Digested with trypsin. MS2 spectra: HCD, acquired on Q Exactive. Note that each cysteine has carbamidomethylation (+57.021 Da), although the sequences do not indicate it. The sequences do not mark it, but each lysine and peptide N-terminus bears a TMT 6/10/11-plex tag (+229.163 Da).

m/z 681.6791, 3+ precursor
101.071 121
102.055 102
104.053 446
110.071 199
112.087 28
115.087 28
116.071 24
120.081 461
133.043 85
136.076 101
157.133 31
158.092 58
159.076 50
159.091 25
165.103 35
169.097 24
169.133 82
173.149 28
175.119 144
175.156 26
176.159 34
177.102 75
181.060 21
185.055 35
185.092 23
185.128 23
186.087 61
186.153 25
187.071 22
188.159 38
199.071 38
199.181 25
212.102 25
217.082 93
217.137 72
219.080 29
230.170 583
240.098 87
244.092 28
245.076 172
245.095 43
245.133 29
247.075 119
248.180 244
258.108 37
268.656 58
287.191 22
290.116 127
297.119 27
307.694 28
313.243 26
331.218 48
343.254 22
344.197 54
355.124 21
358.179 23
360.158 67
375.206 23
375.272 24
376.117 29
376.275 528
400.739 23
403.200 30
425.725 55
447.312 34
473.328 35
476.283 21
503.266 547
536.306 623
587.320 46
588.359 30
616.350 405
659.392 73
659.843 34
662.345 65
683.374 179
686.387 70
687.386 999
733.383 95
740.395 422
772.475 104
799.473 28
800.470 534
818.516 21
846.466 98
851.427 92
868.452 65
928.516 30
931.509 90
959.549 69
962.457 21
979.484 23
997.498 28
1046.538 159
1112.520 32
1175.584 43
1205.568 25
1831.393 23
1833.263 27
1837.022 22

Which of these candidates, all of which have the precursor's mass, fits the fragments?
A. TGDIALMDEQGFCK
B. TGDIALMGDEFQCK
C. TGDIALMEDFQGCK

A, namely TGDIALMDEQGFCK. The b and y ion matches total 16 for A, 10 for B and 12 for C.

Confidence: 0.99
Identified fragments: 687.386 -> b5 | 536.306 -> y2 | 230.170 -> tag ion | 503.266 -> b3 | 800.470 -> b6 | 376.275 -> y1 | 120.081 -> immonium F | 104.053 -> immonium M | 740.395 -> y4 | 616.350 -> b4 | 683.374 -> y3 | 245.076 -> int(DE) | 1046.538 -> b8 | 101.071 -> immonium Q | 247.075 -> int(MD) | 772.475 -> a6 | 102.055 -> immonium E | 217.082 -> int(DE-CO) | 851.427 -> y5-NH3 | 931.509 -> b7 | 240.098 -> int(EQ-H2O) | 133.043 -> immonium C(cam) | 659.392 -> a5 | 217.137 -> int(LM-CO) | 360.158 -> int(LMD) | 868.452 -> y5 | 186.087 -> int(QG) | 268.656 -> y2++ | 158.092 -> int(QG-CO) | 331.218 -> b1 | 1175.584 -> b9 | 258.108 -> int(EQ) | 1112.520 -> y7 | 157.133 -> int(IA-CO) | 376.117 -> int(MDE) | 245.133 -> int(LM) | 219.080 -> int(MD-CO) | 997.498 -> y6 | 979.484 -> y6-H2O | 185.128 -> int(IA)